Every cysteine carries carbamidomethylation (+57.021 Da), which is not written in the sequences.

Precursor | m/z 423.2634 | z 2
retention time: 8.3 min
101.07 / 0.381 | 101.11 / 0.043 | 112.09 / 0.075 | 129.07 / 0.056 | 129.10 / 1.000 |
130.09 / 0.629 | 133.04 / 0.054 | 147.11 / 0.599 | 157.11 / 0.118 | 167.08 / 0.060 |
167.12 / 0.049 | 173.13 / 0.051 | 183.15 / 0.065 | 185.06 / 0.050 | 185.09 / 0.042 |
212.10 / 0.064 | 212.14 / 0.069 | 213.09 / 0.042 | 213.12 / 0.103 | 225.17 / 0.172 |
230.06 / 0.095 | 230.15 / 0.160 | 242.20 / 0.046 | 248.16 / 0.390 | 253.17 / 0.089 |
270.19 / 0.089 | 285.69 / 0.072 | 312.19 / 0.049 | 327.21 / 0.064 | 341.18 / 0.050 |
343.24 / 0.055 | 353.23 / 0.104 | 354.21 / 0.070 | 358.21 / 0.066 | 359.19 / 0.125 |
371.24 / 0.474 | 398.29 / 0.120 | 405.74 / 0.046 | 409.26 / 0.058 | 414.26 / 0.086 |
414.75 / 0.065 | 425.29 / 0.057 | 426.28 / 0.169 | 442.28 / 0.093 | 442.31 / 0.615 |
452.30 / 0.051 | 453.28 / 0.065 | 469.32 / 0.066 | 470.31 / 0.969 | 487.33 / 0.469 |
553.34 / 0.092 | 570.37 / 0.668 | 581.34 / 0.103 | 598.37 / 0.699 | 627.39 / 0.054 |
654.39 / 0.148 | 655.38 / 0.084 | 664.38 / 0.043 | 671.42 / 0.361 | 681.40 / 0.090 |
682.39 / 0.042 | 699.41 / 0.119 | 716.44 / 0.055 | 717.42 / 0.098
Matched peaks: 147.11 [y1] | 248.16 [y2] | 270.19 [b2] | 371.24 [b3] | 470.31 [b4] | 598.37 [b5] | 699.41 [b6] | 129.10 [y1-H2O] | 130.09 [y1-NH3] | 230.15 [y2-H2O] | 358.21 [y3-H2O] | 359.19 [y3-NH3] | 253.17 [b2-NH3] | 353.23 [b3-H2O] | 354.21 [b3-NH3] | 452.30 [b4-H2O] | 453.28 [b4-NH3] | 581.34 [b5-NH3] | 681.40 [b6-H2O] | 682.39 [b6-NH3] | 242.20 [a2] | 343.24 [a3] | 442.31 [a4] | 570.37 [a5] | 671.42 [a6] | 414.26 [precursor-H2O++] | 414.75 [precursor-NH3++] | 101.07 [imm. Q] | 101.11 [imm. K] | 112.09 [imm. R-NH3]
Potential peptides:
* RLTVQTK (confidence 0.99)
Mass error: -0.9 ppm
Backbone bonds with an ion: 5 of 6
Source protein: Spectrin beta chain, non-erythrocytic 1 (Sptbn1, Q62261)
Location: 1460-1466
Protein's organism: Mus musculus
Observed mass: 844.512 Da
Residues the ladder does not order: R1-L2

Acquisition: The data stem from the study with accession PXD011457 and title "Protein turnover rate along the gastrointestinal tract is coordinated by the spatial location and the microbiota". Origin (species): Mus musculus. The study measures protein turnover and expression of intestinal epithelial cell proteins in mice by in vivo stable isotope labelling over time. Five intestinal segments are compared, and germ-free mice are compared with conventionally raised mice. Recorded for this sample: fraction: SAX fraction pH 11. The protease used was trypsin. These are HCD spectra.